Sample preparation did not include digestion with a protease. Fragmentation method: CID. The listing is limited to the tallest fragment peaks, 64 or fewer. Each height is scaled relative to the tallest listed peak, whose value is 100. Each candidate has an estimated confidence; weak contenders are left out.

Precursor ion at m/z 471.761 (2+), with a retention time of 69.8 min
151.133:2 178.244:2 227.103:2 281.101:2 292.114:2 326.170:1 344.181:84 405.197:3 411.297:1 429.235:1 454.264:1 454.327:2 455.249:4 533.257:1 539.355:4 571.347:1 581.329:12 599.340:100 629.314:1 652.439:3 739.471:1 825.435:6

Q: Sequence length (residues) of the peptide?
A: Length: 9 residues.

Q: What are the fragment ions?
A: 227.103 (PE internal) | 326.170 (y3-H2O) | 344.181 (y3) | 429.235 (b4) | 571.347 (a6) | 581.329 (b6-H2O) | 599.340 (b6) | 629.314 (y6) | 825.435 (b8)

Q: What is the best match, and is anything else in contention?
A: VTLDGIPEV
How sure: secure
Probable second peptide in the scan: LLLAQLSDA/2 at m/z 472.28, with 292.114 (y3) | 405.197 (y4) | 411.297 (b4) | 533.257 (y5) | 539.355 (b5) | 652.439 (b6) | 739.471 (b7)